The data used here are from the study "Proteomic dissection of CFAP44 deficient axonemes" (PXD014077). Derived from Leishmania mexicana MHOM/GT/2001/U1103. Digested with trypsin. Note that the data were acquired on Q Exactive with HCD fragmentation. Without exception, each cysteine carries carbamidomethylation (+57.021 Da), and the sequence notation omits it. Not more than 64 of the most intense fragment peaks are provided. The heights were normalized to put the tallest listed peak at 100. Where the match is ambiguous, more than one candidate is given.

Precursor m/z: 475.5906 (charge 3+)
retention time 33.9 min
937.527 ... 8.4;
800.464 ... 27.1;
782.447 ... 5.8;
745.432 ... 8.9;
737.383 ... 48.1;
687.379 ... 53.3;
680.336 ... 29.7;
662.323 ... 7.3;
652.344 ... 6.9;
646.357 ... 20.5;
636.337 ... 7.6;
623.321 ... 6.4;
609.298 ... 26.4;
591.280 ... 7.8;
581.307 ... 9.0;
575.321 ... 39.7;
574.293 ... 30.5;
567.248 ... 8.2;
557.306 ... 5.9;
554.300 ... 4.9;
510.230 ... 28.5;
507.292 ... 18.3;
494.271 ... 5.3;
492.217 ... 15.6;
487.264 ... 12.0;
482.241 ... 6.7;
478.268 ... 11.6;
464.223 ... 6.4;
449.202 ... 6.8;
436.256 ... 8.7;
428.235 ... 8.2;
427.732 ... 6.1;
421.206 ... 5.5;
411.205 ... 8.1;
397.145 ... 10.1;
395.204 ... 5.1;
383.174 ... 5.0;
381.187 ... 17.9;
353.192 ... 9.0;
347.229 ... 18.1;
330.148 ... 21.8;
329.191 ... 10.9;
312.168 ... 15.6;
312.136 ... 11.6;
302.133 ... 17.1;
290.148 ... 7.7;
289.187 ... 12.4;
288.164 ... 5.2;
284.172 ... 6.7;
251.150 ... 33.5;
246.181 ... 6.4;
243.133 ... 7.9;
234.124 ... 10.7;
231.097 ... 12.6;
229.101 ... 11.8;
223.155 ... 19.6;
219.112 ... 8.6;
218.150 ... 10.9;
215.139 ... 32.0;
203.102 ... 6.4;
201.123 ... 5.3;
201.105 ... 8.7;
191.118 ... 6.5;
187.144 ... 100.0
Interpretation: LHSGDVAVAPMTVK, 99%
Modifications: none | Elemental formula: C62H105N17O19S | Precursor error: +0.4 ppm | Cleavages seen: 10 of 13 | Protein: C2 domain-containing protein (LMXM_36_4330, E9ATL7) | Organism: Leishmania mexicana | Observed mass: 1423.750 Da | Stretches of unproven order: L1-H2, S3-G4, V13-K14
Annotated peaks: 223.155 a2 | 246.181 y2 | 251.150 b2 | 288.164 y5++ | 312.136 internal PMT-H2O | 330.148 internal PMT | 347.229 y3 | 395.204 b4 | 397.145 internal HSGD | 478.268 y4 | 492.217 b5-H2O | 510.230 b5 | 557.306 y5-H2O | 575.321 y5 | 581.307 a6 | 609.298 b6 | 646.357 y6 | 652.344 a7 | 662.323 b7-H2O | 680.336 b7 | 745.432 y7
Likely co-fragmented peptide: TITEAFAAK (2+, m/z 476.26): 215.139 b2 | 218.150 y2 | 289.187 y3 | 436.256 y4 | 507.292 y5 | 636.337 y6 | 737.383 y7